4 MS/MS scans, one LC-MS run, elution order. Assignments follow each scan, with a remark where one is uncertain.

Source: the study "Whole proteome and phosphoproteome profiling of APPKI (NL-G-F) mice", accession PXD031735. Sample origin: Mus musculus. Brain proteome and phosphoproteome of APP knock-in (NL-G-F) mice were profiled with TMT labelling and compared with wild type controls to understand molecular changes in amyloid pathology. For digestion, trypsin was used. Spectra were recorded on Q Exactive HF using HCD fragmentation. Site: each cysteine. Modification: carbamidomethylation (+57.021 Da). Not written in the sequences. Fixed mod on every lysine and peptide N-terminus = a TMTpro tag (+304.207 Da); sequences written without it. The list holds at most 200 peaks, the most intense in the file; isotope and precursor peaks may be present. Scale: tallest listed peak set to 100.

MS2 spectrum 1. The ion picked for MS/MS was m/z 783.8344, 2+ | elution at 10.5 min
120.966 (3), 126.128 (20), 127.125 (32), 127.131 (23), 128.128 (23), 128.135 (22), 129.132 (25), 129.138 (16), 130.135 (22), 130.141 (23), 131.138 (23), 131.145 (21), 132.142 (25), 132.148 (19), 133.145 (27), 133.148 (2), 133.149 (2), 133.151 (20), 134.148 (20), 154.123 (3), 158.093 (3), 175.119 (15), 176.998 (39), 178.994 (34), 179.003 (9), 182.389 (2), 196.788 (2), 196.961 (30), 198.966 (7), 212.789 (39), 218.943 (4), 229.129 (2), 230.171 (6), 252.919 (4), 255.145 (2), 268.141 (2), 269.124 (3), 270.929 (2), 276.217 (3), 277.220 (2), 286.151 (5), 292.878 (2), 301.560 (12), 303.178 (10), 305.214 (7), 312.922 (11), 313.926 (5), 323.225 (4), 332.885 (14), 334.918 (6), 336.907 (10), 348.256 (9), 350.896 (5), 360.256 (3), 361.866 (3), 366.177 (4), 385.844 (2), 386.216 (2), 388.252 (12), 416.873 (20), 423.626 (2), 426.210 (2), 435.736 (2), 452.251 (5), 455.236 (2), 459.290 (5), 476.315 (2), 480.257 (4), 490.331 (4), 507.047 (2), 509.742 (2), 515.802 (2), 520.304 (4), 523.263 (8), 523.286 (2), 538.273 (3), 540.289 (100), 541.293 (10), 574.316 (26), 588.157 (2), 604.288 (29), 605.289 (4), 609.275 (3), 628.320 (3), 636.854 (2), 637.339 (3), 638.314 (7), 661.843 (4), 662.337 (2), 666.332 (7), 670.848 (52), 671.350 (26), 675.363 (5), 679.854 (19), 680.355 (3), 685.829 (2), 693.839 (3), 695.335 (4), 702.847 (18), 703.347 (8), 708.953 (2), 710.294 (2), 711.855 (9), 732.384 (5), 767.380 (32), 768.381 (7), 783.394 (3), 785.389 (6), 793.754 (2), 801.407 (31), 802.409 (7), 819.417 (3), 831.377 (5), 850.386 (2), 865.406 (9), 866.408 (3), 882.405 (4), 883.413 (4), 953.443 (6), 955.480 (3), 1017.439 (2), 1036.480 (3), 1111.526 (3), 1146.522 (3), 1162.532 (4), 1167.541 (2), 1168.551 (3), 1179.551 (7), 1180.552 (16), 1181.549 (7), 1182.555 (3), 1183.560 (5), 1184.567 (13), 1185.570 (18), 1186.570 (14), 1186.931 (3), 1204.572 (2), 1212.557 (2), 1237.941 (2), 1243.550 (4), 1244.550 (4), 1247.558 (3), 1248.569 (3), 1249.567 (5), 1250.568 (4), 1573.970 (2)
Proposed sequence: M[Oxidation]ADTGS[Phospho]PGM[Oxidation]QR
Conf.: likely
Lower-ranked matches: M[Oxidation]ADT[Phospho]GSPGM[Oxidation]QR (long shot)
The doubt is over which residue is modified.
Ion assignments for the first candidate: tag reporter = 126.128; tag reporter = 127.125; tag reporter = 127.131; tag reporter = 128.128; tag reporter = 128.135; tag reporter = 129.132; tag reporter = 129.138; tag reporter = 130.135; tag reporter = 130.141; tag reporter = 131.138; tag reporter = 131.145; tag reporter = 132.142; tag reporter = 132.148; tag reporter = 133.145; tag reporter = 133.148; tag reporter = 133.149; tag reporter = 133.151; tag reporter = 134.148; y1-NH3 = 158.093; y1 = 175.119; y2-NH3 = 286.151; y2 = 303.178; whole tag = 305.214; y3-CH4SO = 386.216; b1 = 452.251; b2-CH4SO = 459.290; b2 = 523.286; y5-CH4SO = 540.289; y5-CH4SO M+1 = 541.293; b3-CH4SO = 574.316; y5 = 604.288; y5 M+1 = 605.289; b3 = 638.314; b4-CH4SO = 675.363; b5-CH4SO = 732.384; y8-H3PO4 = 831.377; b6-H3PO4 = 865.406; b6-H3PO4 M+1 = 866.408; y10-H3PO4 = 1017.439

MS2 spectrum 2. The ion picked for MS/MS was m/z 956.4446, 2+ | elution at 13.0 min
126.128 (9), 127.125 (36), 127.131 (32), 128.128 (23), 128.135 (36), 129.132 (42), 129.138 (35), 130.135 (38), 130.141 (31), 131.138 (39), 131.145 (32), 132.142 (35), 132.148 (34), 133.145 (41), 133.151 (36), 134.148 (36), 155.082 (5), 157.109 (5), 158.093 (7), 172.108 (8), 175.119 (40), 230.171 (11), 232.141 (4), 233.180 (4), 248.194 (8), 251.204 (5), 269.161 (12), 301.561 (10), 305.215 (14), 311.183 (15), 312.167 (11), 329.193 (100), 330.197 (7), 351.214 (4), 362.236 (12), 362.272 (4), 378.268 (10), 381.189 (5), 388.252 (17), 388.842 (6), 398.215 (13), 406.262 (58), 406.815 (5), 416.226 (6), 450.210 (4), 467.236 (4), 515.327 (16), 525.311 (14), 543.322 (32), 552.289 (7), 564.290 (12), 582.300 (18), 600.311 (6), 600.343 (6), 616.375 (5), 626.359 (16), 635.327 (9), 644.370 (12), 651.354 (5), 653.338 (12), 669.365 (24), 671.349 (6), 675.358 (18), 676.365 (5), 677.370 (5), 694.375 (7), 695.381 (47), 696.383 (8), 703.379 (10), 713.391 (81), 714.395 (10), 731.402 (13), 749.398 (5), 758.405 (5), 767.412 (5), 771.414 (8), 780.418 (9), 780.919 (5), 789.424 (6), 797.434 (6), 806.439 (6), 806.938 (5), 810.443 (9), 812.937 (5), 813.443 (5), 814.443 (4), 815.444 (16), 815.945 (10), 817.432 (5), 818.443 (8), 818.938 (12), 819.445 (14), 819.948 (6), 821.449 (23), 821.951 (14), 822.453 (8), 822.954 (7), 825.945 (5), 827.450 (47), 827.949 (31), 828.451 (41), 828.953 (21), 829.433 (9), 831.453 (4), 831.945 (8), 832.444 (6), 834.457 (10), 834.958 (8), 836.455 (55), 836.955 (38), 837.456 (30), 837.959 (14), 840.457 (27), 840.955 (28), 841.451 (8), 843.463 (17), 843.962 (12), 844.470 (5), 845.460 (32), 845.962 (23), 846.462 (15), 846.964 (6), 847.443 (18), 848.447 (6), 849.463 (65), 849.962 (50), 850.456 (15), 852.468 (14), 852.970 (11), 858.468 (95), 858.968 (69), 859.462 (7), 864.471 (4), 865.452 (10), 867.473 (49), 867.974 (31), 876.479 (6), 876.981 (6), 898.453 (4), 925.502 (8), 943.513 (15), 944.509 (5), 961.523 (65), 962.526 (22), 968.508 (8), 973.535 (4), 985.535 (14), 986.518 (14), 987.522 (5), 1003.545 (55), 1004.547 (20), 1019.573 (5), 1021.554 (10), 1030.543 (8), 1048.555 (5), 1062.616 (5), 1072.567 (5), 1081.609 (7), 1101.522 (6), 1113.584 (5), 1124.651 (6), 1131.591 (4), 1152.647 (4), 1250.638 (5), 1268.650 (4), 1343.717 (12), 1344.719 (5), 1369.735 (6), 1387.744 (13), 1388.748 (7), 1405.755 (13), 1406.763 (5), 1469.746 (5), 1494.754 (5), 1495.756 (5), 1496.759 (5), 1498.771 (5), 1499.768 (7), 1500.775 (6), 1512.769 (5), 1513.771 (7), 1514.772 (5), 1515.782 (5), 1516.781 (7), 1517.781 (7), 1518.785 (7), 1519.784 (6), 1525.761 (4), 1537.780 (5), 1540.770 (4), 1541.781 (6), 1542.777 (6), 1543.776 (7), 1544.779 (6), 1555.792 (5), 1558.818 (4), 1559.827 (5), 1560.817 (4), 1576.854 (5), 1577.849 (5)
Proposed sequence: THTS[Phospho]PPRAPSS[Phospho]PGR
Conf.: very likely
Lower-ranked matches: THTS[Phospho]PPRAPS[Phospho]SPGR (long shot)
The doubt is over which residue is modified.
Precursor error: +1.1 ppm
Ion assignments for the first candidate: tag reporter = 126.128; tag reporter = 127.125; tag reporter = 127.131; tag reporter = 128.128; tag reporter = 128.135; tag reporter = 129.132; tag reporter = 129.138; tag reporter = 130.135; tag reporter = 130.141; tag reporter = 131.138; tag reporter = 131.145; tag reporter = 132.142; tag reporter = 132.148; tag reporter = 133.145; tag reporter = 133.151; tag reporter = 134.148; y1-H2O = 157.109; y1-NH3 = 158.093; y1 = 175.119; y2 = 232.141; whole tag = 305.215; y3-H2O = 311.183; y3-NH3 = 312.167; y3 = 329.193; y3 M+1 = 330.197; int(PPR) = 351.214; a1 = 378.268; y4-H3PO4 = 398.215; b1 = 406.262; a2 = 515.327; b2-H2O = 525.311; b2 = 543.322; y6-H3PO4 = 582.300; a3 = 616.375; b3-H2O = 626.359; b3 = 644.370; y7-H3PO4 = 653.338; b4-H3PO4 = 713.391; b4-H3PO4 M+1 = 714.395; b5-H3PO4 = 810.443; y10-H3PO4 = 1003.545; y10-H3PO4 M+1 = 1004.547; y10 = 1101.522

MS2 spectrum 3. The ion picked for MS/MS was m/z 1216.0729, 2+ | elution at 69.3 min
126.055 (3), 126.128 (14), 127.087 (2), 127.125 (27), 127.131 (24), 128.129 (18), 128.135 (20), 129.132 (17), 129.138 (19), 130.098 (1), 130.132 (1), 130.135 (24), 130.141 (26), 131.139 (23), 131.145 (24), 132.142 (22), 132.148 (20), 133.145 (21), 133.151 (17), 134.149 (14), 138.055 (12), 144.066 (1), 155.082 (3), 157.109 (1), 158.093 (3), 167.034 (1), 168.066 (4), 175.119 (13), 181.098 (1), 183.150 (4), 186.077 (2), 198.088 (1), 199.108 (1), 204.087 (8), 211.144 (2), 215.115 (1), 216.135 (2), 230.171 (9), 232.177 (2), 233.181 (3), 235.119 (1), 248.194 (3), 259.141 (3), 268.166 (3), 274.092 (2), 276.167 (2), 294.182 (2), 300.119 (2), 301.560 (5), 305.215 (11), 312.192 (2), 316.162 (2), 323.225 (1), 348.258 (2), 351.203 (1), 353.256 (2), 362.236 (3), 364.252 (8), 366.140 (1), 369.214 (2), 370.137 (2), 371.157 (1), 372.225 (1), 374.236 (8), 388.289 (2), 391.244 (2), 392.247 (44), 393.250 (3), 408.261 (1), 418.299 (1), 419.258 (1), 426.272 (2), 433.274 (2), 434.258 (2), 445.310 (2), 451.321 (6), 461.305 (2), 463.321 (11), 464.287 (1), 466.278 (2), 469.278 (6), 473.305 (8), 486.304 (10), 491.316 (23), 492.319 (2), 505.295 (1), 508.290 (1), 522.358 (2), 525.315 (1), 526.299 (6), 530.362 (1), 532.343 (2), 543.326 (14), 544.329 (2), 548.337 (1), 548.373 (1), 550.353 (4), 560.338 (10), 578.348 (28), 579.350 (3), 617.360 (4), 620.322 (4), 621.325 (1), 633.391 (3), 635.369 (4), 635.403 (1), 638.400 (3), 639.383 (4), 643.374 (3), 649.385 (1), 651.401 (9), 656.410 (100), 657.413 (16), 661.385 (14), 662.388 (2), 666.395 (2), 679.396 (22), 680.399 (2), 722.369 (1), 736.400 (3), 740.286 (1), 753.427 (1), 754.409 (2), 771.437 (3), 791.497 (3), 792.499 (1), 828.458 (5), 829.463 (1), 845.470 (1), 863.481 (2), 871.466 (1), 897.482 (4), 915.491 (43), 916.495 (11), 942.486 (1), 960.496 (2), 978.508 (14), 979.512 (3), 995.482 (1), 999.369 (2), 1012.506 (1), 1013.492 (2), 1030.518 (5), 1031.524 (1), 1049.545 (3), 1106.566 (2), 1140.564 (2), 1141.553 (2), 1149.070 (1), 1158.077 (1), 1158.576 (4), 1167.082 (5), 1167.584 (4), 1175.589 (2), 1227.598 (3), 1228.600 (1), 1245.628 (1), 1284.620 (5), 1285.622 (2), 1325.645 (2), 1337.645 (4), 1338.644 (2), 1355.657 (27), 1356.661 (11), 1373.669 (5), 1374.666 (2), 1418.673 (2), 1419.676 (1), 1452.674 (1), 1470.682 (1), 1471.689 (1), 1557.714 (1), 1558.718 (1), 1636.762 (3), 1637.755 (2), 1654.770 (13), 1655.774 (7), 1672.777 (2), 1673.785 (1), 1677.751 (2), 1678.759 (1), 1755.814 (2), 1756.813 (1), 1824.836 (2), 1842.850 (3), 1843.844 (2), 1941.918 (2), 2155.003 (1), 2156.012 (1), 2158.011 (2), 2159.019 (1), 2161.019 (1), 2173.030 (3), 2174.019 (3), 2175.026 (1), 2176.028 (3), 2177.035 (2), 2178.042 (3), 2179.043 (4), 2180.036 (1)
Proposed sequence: SVSTPSDAGS[Phospho]QDSGDLGPLTR
Conf.: near certain
Lower-ranked matches: n/a
Precursor error: +3.1 ppm
Ion assignments: tag reporter = 126.128; int(GP-CO) = 127.087; tag reporter = 127.125; tag reporter = 127.131; tag reporter = 128.129; tag reporter = 128.135; tag reporter = 129.132; tag reporter = 129.138; tag reporter = 130.132; tag reporter = 130.135; tag reporter = 130.141; tag reporter = 131.139; tag reporter = 131.145; tag reporter = 132.142; tag reporter = 132.148; tag reporter = 133.145; tag reporter = 133.151; tag reporter = 134.149; int(GP) = 155.082; y1-H2O = 157.109; y1-NH3 = 158.093; y1 = 175.119; int(TP-H2O) = 181.098; int(PL-CO) = 183.150; int(TP) = 199.108; int(PL) = 211.144; y2-NH3 = 259.141; int(LGP) = 268.166; y2 = 276.167; int(PLT-H2O) = 294.182; int(PSD) = 300.119; whole tag = 305.215; int(PLT) = 312.192; a1 = 364.252; int(GPLT) = 369.214; int(PSDA) = 371.157; y3-NH3 = 372.225; b1 = 392.247; b1 M+1 = 393.250; a2 = 463.321; y4-NH3 = 469.278; b2-H2O = 473.305; y4 = 486.304; b2 = 491.316; b2 M+1 = 492.319; y5-H2O = 525.315; y5-NH3 = 526.299; y5 = 543.326; y5 M+1 = 544.329; a3 = 550.353; b3-H2O = 560.338; b3 = 578.348; b3 M+1 = 579.350; y6-H2O = 638.400; y6-NH3 = 639.383; a4 = 651.401; y6 = 656.410; y6 M+1 = 657.413; b4-H2O = 661.385; b4-H2O M+1 = 662.388; b4 = 679.396; b4 M+1 = 680.399; y7-H2O = 753.427; y7-NH3 = 754.409; y7 = 771.437; y8 = 828.458; y8 M+1 = 829.463; b6-H2O = 845.470; b6 = 863.481; y9-H2O = 897.482; y9 = 915.491; y9 M+1 = 916.495; b7-H2O = 960.496; b7 = 978.508; b7 M+1 = 979.512; y10-H2O = 1012.506; y10-NH3 = 1013.492; y10 = 1030.518; y10 M+1 = 1031.524; b8 = 1049.545; b9 = 1106.566; y11-H2O = 1140.564; y11-NH3 = 1141.553; y11 = 1158.576; precursor-H3PO4 2+ = 1167.082; precursor-H3PO4 2+ M+1 = 1167.584; b10-H3PO4 = 1175.589; y12-H3PO4 = 1227.598; y12-H3PO4 M+1 = 1228.600; y13-H3PO4 = 1284.620; y13-H3PO4 M+1 = 1285.622; y14-H3PO4 = 1355.657; y14-H3PO4 M+1 = 1356.661; b12-H3PO4 = 1418.673; b12-H3PO4 M+1 = 1419.676; y15-H3PO4 = 1470.682; y15-H3PO4 M+1 = 1471.689; y16-H3PO4 = 1557.714; y16-H3PO4 M+1 = 1558.718; y17-H3PO4 = 1654.770; y17-H3PO4 M+1 = 1655.774; b15-H3PO4 = 1677.751; b15-H3PO4 M+1 = 1678.759; y18-H3PO4 = 1755.814; y18-H3PO4 M+1 = 1756.813; y19-H3PO4 = 1842.850; y19-H3PO4 M+1 = 1843.844; y20-H3PO4 = 1941.918

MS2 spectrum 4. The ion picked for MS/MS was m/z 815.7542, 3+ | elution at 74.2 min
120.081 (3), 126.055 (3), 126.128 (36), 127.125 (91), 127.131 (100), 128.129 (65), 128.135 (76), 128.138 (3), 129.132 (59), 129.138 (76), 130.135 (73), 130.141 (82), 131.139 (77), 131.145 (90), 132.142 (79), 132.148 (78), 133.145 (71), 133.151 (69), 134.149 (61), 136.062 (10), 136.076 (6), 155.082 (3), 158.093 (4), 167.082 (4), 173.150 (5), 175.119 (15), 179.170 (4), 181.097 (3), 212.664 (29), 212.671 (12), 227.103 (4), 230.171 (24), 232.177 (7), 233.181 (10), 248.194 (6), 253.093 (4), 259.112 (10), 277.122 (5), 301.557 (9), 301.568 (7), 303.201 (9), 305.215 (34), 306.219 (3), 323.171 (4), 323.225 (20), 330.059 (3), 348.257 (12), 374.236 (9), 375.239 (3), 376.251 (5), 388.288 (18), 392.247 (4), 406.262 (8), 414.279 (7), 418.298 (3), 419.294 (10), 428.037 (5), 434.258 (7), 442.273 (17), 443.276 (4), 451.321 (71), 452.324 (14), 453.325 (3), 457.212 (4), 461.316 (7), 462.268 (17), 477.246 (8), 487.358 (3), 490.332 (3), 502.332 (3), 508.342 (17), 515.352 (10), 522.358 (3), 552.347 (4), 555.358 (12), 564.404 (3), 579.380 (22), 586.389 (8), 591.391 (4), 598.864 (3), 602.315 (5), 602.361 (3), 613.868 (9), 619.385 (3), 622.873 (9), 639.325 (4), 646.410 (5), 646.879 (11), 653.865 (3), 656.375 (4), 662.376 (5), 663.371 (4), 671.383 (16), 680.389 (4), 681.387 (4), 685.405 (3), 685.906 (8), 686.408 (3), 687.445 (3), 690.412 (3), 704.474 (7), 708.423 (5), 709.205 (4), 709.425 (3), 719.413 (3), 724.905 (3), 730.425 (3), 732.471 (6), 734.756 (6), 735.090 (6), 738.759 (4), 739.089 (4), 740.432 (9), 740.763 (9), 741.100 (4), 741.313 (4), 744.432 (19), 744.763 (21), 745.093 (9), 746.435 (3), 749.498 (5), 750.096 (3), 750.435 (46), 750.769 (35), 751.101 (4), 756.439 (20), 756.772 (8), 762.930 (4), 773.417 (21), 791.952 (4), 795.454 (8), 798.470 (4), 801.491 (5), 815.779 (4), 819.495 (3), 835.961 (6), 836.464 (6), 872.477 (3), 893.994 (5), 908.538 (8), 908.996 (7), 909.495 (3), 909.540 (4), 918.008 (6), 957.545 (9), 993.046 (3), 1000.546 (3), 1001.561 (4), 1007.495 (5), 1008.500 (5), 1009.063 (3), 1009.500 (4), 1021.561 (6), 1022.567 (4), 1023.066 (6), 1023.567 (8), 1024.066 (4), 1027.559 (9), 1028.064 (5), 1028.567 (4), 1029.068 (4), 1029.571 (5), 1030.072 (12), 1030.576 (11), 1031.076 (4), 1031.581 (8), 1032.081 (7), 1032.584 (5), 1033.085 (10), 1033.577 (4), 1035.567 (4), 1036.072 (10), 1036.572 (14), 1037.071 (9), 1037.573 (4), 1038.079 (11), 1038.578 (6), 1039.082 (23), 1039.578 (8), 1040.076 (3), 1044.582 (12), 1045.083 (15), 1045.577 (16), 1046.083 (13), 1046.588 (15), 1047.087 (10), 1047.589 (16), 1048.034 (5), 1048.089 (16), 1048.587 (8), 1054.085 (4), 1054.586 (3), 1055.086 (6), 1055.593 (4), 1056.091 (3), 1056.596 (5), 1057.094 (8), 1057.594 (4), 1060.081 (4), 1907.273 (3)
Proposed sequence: RSALS[Phospho]SS[Phospho]LRDLSEAGK
Conf.: long shot
Lower-ranked matches: RSALS[Phospho]S[Phospho]SLRDLSEAGK (long shot); RSALSS[Phospho]S[Phospho]LRDLSEAGK (long shot); RSALS[Phospho]SSLRDLS[Phospho]EAGK (long shot)
The doubt is over which residue is modified.
Ion assignments for the first candidate: tag reporter = 126.128; tag reporter = 127.125; tag reporter = 127.131; tag reporter = 128.129; tag reporter = 128.135; tag reporter = 128.138; tag reporter = 129.132; tag reporter = 129.138; tag reporter = 130.135; tag reporter = 130.141; tag reporter = 131.139; tag reporter = 131.145; tag reporter = 132.142; tag reporter = 132.148; tag reporter = 133.145; tag reporter = 133.151; tag reporter = 134.149; whole tag = 305.215; whole tag M+1 = 306.219; y1 = 451.321; y1 M+1 = 452.324; y1 M+2 = 453.325; b1 = 461.316; y2-H2O = 490.332; y2 = 508.342; y3 = 579.380; a3 = 591.391; b3-NH3 = 602.361; b3 = 619.385; y9 2+ = 646.879; y4-H2O = 690.412; a4 = 704.474; y4 = 708.423; y4 M+1 = 709.425; y11-H3PO4 2+ = 724.905; b4 = 732.471; y5 = 795.454; b5-H3PO4 = 801.491; y6 = 908.538; y6 M+1 = 909.540; y7 = 1023.567